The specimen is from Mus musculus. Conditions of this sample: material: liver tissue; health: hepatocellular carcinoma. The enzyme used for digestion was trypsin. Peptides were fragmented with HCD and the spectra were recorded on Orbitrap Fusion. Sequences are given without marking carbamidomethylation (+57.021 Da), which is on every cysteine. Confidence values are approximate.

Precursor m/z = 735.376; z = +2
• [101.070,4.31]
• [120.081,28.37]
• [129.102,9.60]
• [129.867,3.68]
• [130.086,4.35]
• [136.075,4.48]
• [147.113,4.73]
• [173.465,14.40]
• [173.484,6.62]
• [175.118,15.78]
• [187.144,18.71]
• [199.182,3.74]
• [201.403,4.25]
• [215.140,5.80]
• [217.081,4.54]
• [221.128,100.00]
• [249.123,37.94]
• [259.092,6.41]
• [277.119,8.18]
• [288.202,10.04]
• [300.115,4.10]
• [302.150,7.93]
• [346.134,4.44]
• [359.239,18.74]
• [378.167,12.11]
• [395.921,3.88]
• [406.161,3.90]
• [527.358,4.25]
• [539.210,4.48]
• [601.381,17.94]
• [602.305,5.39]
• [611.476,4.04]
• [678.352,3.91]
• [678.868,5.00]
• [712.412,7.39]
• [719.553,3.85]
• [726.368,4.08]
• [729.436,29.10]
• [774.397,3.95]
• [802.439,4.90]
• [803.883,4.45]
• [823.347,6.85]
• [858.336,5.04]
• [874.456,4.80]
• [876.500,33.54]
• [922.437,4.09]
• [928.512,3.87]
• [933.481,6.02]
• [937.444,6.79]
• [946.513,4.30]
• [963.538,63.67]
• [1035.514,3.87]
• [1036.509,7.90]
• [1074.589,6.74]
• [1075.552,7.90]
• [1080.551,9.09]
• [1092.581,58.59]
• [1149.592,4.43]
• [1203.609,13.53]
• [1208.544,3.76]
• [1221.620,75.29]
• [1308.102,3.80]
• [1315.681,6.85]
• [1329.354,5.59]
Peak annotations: y1 +R 175.118; y2 +L 288.202; y3 +A 359.239; y4 +K[+114.0429] 601.381; y5 +Q 729.436; y6 +F 876.500; y7 +S 963.538; y8 +E 1092.581; y9 +E 1221.620; b2 +TF 249.123; b3 +E 378.167; y5-NH3 712.412; y7-NH3 946.513; y8-NH3 1075.552; y9-H2O 1203.609; y9-H2O^2 602.305; a2 221.128; precursor-H2O^2 726.368; int. ES 217.081; int. EE 259.092; int. FE 277.119; int. FEE 406.161; imm. Q 101.070; imm. F 120.081
Top candidate: TFEESFQK[+114.0429]ALR
Estimated confidence: high
Modified residues: a diglycine remnant of ubiquitin on K8 | Elemental formula: C65H100N18O21 | Theoretical neutral mass: 1468.7310 Da | Intensity explained: 71% | Bond coverage: 9 of 10 | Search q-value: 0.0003 | Protein match: Carbamoyl-phosphate synthase [ammonia], mitochondrial (Cps1, Q8C196) | Taxon: Mus musculus | Neutral mass: 1468.737 Da | Order not fixed by the main ion series: T1-F2